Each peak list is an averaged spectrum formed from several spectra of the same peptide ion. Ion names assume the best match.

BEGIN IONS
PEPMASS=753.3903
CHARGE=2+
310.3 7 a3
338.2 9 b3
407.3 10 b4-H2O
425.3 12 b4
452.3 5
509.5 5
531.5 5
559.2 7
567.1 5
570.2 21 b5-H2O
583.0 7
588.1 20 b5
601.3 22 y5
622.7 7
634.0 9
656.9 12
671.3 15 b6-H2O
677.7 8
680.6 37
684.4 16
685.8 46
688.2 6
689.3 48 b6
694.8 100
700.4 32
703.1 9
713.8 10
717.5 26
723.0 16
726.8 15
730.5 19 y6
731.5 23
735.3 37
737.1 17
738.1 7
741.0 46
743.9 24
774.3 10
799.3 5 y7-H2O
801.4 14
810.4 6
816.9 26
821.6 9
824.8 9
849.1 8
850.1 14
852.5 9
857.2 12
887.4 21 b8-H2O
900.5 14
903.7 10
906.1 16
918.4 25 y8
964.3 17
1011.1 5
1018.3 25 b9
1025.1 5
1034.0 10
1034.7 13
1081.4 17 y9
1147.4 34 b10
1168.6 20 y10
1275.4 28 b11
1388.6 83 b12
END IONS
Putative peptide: Q[Gln->pyro-Glu]LLSYTSELEQIV
Confidence in the match: confident
Modified residues: cyclisation to pyroglutamate on Q1
Theoretical neutral mass: 1504.7661 Da

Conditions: The sample under study is from Schizosaccharomyces pombe. Fragmentation = CID. Fragment m/z values are accurate only to about 0.5.